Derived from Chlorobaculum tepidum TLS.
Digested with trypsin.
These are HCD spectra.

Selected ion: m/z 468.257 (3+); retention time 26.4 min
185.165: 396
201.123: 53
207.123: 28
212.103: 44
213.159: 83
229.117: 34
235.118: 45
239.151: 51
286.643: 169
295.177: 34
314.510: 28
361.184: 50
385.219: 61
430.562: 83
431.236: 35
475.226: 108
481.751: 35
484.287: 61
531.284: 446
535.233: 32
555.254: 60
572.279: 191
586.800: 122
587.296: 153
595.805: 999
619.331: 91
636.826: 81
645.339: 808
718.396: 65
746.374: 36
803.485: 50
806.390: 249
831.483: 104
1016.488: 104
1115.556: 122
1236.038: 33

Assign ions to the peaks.
y3 = 361.184, y4 = 475.226, y5 = 572.279, y5++ = 286.643, y7 = 806.390, y8++ = 481.751, y9++ = 531.284, y10++ = 595.805, y11++ = 645.339, y11+++ = 430.562, b2 = 213.159, b7 = 831.483, y5-NH3 = 555.254, y10-H2O++ = 586.800, y10-NH3++ = 587.296, y11-NH3++ = 636.826, a2 = 185.165, a7 = 803.485, int VE-CO = 201.123, int PH-CO = 207.123, int PN = 212.103, int VE = 229.117, int PH = 235.118, int EVR = 385.219, int VEVR = 484.287

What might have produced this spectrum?
IVEVRPHPNADR
P(correct): 99%